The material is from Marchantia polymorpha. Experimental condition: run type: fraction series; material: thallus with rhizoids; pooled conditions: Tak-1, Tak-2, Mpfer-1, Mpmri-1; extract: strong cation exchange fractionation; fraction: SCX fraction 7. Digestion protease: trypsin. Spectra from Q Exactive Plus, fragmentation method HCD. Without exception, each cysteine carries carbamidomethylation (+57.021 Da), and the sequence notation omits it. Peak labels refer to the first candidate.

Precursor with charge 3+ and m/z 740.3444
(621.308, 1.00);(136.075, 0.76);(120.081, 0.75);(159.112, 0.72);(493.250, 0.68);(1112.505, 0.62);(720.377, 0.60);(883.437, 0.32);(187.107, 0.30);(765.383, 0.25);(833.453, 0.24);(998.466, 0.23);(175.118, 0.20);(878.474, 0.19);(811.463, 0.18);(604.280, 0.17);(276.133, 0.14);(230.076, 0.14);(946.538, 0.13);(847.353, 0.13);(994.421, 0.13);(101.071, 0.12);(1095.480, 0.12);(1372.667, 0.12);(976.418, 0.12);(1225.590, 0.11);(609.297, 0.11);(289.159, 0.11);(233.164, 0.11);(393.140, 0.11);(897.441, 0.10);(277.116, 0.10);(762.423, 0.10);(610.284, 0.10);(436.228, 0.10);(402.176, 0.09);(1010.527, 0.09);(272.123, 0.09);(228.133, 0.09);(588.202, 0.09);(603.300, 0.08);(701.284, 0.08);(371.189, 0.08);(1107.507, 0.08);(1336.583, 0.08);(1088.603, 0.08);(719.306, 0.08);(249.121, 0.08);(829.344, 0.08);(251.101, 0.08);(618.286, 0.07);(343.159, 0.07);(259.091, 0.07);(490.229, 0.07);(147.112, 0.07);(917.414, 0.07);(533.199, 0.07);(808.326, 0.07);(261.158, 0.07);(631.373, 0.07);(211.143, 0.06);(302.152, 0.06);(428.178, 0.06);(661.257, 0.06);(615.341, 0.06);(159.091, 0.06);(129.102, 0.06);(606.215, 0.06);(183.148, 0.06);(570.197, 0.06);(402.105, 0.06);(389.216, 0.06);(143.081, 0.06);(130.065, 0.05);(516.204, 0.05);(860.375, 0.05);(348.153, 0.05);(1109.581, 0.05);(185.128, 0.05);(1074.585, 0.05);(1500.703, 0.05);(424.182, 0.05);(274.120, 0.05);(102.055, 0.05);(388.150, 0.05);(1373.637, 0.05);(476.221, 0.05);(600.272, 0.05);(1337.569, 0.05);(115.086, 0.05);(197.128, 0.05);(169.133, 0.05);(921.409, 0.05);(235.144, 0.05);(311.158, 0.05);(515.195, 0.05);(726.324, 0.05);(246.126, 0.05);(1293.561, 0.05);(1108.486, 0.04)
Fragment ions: y1+ at 175.12, y2+ at 289.16, y3+ at 436.23, y4+ at 493.25, y5+ at 621.31, y5++ at 311.16, y6+ at 720.38, y7+ at 883.44, y8+ at 998.47, y9+ at 1112.51, y10+ at 1225.59, y11+ at 1372.67, y12+ at 1500.70, b2+ at 187.11, b6+ at 606.22, b7+ at 719.31, b8+ at 847.35, b9+ at 994.42, b10+ at 1107.51, b12+ at 1336.58, y4-NH3+ at 476.22, y5-NH3+ at 604.28, y9-NH3+ at 1095.48, b5-H2O+ at 428.18, b6-H2O+ at 588.20, b7-H2O+ at 701.28, b8-H2O+ at 829.34, b9-H2O+ at 976.42, a2+ at 159.11, int IN at 228.13, int ND at 230.08, int FI-CO at 233.16, int CI-CO at 246.13, int FI at 261.16, int VDG at 272.12, int CI at 274.12, int QF at 276.13, int IND at 343.16, int IQF at 389.22, int NDY at 393.14, int CIQ at 402.18, int FIND at 490.23, imm(Q) at 101.07, imm(F) at 120.08, imm(Y) at 136.08
Peptide call: SVDGSCIQFINDYVQGFNR
Certainty: high, 99%
Not ruled out: none found
PTMs: only the fixed ones
Monoisotopic mass: 2218.0113 Da
Precursor error: +0.0 ppm
Bond coverage: 14 of 18
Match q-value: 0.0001
Measured neutral mass: 2218.011 Da